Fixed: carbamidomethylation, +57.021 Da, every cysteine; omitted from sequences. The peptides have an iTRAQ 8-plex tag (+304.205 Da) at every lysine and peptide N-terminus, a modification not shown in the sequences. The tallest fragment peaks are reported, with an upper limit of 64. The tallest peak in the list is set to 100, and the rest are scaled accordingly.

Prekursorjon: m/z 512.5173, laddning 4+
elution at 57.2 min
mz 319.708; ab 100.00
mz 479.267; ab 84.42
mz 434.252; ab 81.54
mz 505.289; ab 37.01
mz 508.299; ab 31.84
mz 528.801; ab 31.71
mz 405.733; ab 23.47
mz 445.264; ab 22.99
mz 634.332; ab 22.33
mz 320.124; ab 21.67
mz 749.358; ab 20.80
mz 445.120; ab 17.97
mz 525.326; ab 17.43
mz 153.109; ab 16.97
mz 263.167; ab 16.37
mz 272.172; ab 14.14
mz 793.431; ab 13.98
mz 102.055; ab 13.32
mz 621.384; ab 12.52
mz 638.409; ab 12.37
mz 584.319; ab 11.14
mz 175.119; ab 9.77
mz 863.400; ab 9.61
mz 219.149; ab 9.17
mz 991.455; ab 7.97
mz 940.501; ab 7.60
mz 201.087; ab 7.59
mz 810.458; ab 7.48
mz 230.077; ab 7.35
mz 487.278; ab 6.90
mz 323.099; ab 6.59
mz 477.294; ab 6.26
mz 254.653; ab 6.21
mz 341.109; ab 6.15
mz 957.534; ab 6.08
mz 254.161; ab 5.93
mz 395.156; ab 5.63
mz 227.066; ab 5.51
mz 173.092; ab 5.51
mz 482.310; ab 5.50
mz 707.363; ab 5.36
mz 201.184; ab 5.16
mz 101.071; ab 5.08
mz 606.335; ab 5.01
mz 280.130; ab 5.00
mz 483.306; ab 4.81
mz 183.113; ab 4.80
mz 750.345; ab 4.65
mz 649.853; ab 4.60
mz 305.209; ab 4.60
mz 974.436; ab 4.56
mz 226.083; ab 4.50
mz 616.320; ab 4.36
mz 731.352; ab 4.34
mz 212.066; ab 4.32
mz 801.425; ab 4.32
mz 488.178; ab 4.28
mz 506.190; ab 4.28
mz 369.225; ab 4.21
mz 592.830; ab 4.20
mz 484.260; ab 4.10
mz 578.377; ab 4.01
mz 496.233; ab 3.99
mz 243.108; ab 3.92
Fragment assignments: 101.071 -> imm Q | 102.055 -> imm E | 173.092 -> int AE-CO | 175.119 -> y1 | 201.087 -> int AE | 230.077 -> int DN | 243.108 -> int NQ | 254.161 -> y2-H2O | 254.653 -> y4-NH3^2+ | 263.167 -> y4^2+ | 272.172 -> y2 | 305.209 -> whole tag | 319.708 -> y5^2+ | 320.124 -> int FGD | 405.733 -> y7^2+ | 434.252 -> b1 | 477.294 -> a2 | 479.267 -> y8^2+ | 487.278 -> b2-H2O | 505.289 -> b2 | 508.299 -> y4-NH3 | 525.326 -> y4 | 528.801 -> y9^2+ | 584.319 -> y10-NH3^2+ | 592.830 -> y10^2+ | 606.335 -> a3 | 616.320 -> b3-H2O | 621.384 -> y5-NH3 | 634.332 -> b3 | 638.409 -> y5 | 649.853 -> y11^2+ | 707.363 -> y12^2+ | 731.352 -> b4-H2O | 749.358 -> b4 | 793.431 -> y7-NH3 | 810.458 -> y7 | 863.400 -> b5 | 940.501 -> y8-NH3 | 957.534 -> y8 | 974.436 -> b6-NH3 | 991.455 -> b6
Proposed sequence: EAEDNQVFGDLPRPR - very high
Mods: only the fixed ones
Calculated monoisotopic mass: 2046.0437 Da
Bond coverage: 12 of 14
Neutral mass: 2046.040 Da

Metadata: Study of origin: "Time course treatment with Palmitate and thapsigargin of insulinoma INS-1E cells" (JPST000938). Species of origin: Rattus rattus. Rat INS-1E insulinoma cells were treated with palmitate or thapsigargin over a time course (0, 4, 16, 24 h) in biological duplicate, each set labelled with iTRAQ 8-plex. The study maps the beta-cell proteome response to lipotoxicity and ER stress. Sample conditions: material: INS-1E insulinoma cells; strain: INS-1E. The protease here was trypsin. The peptide ions were fragmented by HCD; the mass spectrometer was LTQ Orbitrap Velos.